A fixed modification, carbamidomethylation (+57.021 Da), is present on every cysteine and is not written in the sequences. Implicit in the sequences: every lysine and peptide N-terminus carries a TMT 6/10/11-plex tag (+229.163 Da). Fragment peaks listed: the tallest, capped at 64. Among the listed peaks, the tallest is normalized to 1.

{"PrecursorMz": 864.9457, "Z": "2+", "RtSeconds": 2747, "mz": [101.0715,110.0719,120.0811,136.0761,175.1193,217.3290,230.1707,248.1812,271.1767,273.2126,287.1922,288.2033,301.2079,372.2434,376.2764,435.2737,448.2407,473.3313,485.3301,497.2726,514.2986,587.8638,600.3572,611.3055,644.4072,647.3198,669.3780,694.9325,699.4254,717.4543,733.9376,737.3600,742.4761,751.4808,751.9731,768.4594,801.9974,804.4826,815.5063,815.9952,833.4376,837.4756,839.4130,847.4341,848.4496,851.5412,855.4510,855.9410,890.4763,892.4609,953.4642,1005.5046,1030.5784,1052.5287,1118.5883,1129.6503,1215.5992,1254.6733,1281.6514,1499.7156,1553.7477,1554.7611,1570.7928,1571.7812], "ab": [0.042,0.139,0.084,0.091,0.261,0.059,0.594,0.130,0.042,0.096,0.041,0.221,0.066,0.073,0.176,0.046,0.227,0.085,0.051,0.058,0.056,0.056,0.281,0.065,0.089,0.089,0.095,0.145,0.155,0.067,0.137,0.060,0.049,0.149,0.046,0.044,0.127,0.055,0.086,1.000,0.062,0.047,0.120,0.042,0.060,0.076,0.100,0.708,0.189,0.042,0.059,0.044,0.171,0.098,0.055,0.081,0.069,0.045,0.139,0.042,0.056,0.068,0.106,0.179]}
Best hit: W[Dioxidation]YLDNVYPELR (0.90)
Error: +2.7 ppm; Protein's organism: Rattus norvegicus; Observed mass: 1727.877 Da; Stretches of unproven order: P8-E9
Matched peaks:
136.08  imm(Y)
175.12  y1
230.17  intact tag
271.18  y2-NH3
288.20  y2
448.24  b1
497.27  y4-NH3
514.30  y4
611.31  b2
839.41  b4
855.94  prec-H2O++
890.48  y7
953.46  b5
1005.50  y8
1052.53  b6
1118.59  y9
1215.60  b7
1281.65  y10
1554.76  b10

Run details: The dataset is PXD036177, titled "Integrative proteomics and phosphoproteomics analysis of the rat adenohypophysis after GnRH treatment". Organism(s): Rattus norvegicus. Digestion of the proteins employed trypsin. Instrument used: Q Exactive HF. Fragmentation used: HCD.